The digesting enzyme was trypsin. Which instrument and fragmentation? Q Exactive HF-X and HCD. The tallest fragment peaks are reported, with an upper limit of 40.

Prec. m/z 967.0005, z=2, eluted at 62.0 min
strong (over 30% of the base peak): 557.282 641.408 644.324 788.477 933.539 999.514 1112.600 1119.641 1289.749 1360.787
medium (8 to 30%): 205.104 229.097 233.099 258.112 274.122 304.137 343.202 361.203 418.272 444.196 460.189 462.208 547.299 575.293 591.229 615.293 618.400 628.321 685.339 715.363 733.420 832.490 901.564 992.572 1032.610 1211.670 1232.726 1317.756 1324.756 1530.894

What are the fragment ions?
361.203 y2 +WR; 644.324 y5 +PGE; 715.363 y6 +A; 999.514 y9 +GNL; 1112.600 y10 +L; 1211.670 y11 +V; 1324.756 y12 +L; 258.112 b2 +EQ; 460.189 b4-H2O; 591.229 b5-H2O

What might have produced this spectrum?
EQYGMLVLGNLAPGEWR
Posterior probability: 99%

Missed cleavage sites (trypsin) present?
Missed cleavages: none.

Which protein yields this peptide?
Pseudouridine synthase (rluB, A0A1D2LJ05, Brochothrix thermosphacta), residues 207 to 223.

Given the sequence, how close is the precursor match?
Computed m/z 966.9855, giving +15.6 ppm error.